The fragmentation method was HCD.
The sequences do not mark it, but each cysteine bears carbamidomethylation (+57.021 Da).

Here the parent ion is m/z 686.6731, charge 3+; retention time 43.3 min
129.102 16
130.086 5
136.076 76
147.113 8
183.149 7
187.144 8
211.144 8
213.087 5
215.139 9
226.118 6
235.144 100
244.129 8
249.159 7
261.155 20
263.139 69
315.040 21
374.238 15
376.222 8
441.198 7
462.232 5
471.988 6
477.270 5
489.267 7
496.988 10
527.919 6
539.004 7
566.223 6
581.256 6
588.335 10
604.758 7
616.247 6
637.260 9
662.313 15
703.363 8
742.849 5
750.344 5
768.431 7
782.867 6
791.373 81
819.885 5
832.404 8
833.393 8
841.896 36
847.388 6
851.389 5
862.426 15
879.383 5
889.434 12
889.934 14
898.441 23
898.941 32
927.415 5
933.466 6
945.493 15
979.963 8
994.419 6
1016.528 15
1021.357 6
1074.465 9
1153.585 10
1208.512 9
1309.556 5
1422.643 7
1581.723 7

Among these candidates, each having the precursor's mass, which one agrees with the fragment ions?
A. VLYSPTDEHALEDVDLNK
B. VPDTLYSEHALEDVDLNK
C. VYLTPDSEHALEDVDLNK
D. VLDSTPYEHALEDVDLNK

(C)

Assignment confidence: almost certain, 99%
Assignments:
129.10  y1-H2O
130.09  y1-NH3
136.08  imm Y
147.11  y1
187.14  int(LT-CO)
213.09  int(PD)
215.14  int(LT)
235.14  a2
244.13  y2-NH3
261.16  y2
263.14  b2
374.24  y3
376.22  b3
477.27  b4
489.27  y4
566.22  int(PDSEH)
588.34  y5
637.26  int(PDSEHA)
703.36  y6
742.85  y13^2
782.87  y14-NH3^2
791.37  y14^2
832.40  y7
833.39  y15-NH3^2
841.90  y15^2
889.43  y16-H2O^2
889.93  y16-NH3^2
898.44  y16^2
898.94  y16^2 isotope
945.49  y8
979.96  y17^2
1016.53  y9
1153.59  y10
1581.72  y14